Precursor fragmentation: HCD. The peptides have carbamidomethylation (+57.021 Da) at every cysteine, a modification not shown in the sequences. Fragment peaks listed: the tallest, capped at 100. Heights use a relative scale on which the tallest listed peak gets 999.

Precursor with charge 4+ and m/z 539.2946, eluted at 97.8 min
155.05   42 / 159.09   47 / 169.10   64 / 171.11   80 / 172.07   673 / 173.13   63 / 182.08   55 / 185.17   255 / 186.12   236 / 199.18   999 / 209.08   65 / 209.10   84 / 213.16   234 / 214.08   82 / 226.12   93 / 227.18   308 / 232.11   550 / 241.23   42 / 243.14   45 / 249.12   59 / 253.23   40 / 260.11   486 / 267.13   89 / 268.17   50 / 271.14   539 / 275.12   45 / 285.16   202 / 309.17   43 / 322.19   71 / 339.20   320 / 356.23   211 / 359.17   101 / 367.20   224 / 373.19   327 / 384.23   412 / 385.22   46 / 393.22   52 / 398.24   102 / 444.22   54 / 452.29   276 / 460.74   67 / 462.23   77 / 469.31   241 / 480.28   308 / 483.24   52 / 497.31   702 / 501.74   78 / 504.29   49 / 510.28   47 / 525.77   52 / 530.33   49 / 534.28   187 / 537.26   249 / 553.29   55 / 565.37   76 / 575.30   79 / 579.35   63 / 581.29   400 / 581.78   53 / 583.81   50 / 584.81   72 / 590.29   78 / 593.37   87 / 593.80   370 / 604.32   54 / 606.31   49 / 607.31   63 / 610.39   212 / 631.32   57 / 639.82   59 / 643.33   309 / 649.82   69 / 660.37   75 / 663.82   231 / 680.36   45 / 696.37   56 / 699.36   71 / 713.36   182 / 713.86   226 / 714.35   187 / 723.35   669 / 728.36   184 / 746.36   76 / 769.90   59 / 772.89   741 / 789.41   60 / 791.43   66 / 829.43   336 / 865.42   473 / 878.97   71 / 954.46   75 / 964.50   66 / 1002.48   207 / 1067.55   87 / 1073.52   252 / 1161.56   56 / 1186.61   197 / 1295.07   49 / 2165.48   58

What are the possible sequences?
LLGNVLVCVLAHHFGKEFT (99%)

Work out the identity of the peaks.
171.11 internal LG; 172.07 internal GN; 185.17 internal VL-CO; 186.12 internal GK; 199.18 a2; 209.10 internal AH; 213.16 internal VL; 227.18 b2; 232.11 internal VC-CO; 249.12 y2-H2O; 260.11 internal VC; 267.13 y2; 271.14 internal GNV; 275.12 internal HH; 285.16 internal LGN; 322.19 internal LAH; 359.17 internal VCV; 373.19 internal LVC; 384.23 internal LGNV; 398.24 b4; 444.22 internal CVLA; 462.23 internal FGKE; 469.31 a5; 480.28 b5-NH3; 497.31 b5; 501.74 y8^2+; 537.26 y9^2+; 553.29 y14^3+; 581.29 y5; 593.37 b6-NH3; 593.80 y10^2+; 610.39 b6; 643.33 y11^2+; 714.35 y12-H2O^2+; 723.35 y12^2+; 728.36 y6; 772.89 y13^2+; 829.43 y14^2+; 865.42 y7; 878.97 y15^2+; 964.50 y17^2+; 1002.48 y8; 1073.52 y9; 1186.61 y10